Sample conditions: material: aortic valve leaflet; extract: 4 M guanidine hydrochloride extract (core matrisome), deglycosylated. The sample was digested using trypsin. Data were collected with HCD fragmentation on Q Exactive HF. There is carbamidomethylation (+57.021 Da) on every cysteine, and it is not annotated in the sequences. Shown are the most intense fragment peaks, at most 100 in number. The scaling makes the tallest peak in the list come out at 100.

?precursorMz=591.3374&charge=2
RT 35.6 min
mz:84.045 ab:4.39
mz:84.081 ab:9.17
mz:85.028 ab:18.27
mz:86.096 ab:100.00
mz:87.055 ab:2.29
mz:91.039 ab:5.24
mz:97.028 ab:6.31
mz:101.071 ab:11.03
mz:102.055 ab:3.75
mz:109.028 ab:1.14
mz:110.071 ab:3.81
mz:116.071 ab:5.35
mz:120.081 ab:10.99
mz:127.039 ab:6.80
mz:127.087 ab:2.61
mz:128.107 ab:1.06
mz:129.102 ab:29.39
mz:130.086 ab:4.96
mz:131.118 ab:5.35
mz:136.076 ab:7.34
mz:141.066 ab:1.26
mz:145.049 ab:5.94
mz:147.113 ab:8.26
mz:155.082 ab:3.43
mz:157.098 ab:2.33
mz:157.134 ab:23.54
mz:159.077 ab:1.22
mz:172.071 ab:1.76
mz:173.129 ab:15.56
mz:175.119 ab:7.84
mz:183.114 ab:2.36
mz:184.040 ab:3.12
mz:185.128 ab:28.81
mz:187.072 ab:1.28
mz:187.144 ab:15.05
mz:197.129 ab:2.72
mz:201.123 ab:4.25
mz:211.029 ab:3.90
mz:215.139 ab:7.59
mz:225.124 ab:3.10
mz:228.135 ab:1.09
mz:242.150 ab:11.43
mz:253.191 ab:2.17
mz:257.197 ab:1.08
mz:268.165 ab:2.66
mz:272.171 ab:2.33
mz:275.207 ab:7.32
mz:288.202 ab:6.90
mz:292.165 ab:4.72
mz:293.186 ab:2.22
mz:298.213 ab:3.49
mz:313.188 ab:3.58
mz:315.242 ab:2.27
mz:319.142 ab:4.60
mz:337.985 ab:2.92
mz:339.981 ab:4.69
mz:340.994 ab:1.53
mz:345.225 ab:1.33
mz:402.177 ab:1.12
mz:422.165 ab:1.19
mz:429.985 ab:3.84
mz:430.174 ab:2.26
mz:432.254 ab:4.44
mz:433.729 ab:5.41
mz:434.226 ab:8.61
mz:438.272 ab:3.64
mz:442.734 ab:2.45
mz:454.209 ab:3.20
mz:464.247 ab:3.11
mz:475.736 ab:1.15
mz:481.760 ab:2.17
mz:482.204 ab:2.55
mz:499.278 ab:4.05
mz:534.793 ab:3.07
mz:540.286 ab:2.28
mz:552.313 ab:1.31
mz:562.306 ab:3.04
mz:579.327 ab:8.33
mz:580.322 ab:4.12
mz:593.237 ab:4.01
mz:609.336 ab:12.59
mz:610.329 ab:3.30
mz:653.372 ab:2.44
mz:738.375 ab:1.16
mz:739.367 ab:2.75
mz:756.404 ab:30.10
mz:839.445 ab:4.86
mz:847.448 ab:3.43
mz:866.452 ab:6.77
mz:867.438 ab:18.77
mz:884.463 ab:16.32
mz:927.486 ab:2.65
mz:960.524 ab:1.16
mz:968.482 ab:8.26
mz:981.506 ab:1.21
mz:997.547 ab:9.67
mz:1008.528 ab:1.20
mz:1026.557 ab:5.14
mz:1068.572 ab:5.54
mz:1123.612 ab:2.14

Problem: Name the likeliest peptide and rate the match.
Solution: {"LAIQFGNYKK": "99%"}

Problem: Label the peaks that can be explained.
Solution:
m/z 84.045: imm. Q-NH3
m/z 84.081: imm. K-NH3
m/z 86.096: imm. L/I
m/z 87.055: imm. N
m/z 101.071: imm. Q
m/z 120.081: imm. F
m/z 129.102: y1-H2O
m/z 130.086: y1-NH3
m/z 136.076: imm. Y
m/z 147.113: y1
m/z 157.134: a2
m/z 172.071: int GN
m/z 185.128: b2
m/z 242.150: int IQ
m/z 257.197: y2-H2O
m/z 275.207: y2
m/z 292.165: int YK
m/z 298.213: b3
m/z 313.188: int AIQ
m/z 319.142: int FGN
m/z 434.226: y7-NH3 2+
m/z 438.272: y3
m/z 442.734: y7 2+
m/z 482.204: int FGNY
m/z 499.278: y8 2+
m/z 534.793: y9 2+
m/z 552.313: y4
m/z 609.336: y5
m/z 756.404: y6
m/z 867.438: y7-NH3
m/z 884.463: y7
m/z 997.547: y8

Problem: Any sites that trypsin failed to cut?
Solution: 1, C-terminal to K9.

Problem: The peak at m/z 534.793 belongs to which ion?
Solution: The ion observed at m/z 534.793 is y9 2+. It represents the last 9 residues (AIQFGNYKK), charge 2+.

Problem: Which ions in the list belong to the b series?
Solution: b2 and b3.